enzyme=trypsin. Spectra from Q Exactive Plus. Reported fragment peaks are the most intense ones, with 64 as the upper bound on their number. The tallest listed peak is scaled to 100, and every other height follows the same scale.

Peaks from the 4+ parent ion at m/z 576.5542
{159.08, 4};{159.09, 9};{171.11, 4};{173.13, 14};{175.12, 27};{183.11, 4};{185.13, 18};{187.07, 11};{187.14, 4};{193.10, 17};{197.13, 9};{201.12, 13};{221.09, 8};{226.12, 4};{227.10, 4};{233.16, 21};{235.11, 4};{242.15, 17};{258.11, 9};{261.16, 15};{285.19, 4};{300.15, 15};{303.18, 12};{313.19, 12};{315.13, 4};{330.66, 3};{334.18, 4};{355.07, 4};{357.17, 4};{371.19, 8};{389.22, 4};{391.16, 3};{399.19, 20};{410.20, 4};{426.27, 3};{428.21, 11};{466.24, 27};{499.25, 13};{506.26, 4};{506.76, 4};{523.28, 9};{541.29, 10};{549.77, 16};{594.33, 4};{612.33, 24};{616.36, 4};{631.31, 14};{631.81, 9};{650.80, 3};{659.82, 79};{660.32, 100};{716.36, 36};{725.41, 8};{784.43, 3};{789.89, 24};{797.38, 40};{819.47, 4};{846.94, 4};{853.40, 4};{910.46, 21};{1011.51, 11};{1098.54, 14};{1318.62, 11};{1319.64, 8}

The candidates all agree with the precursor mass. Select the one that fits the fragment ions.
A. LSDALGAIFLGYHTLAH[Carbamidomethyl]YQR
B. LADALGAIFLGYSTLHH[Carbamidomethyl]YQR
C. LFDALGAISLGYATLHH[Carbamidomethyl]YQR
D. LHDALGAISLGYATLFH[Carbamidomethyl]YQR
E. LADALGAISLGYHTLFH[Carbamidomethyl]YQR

LADALGAIFLGYSTLHH[Carbamidomethyl]YQR, choice B. Ion types: b and y; matched: 6 for A, 22 for B, 11 for C, 5 for D and 13 for E.

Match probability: 0.85
Peaks accounted for: [(660.32, "y4"), (659.82, "y10^2"), (797.38, "y5"), (716.36, "y11^2"), (466.24, "y3"), (175.12, "y1"), (612.33, "b7"), (789.89, "y12^2"), (910.46, "y6"), (233.16, "internal IF-CO"), (399.19, "y5^2"), (185.13, "b2"), (242.15, "internal ALG"), (193.10, "internal GY-CO"), (549.77, "y8^2"), (261.16, "internal IF"), (300.15, "b3"), (1098.54, "y8"), (313.19, "internal ALGA"), (303.18, "y2"), (1011.51, "y7"), (187.07, "internal AD"), (1318.62, "y10"), (541.29, "b6"), (523.28, "b6-H2O"), (258.11, "internal ADA"), (371.19, "b4"), (725.41, "b8"), (221.09, "internal GY"), (594.33, "b7-H2O"), (389.22, "internal GAIF"), (357.17, "internal DALG"), (171.11, "internal LG"), (334.18, "internal LGY"), (159.08, "internal AD-CO"), (506.76, "y7^2 13C"), (506.26, "y7^2"), (330.66, "y4^2"), (650.80, "y10-H2O^2")]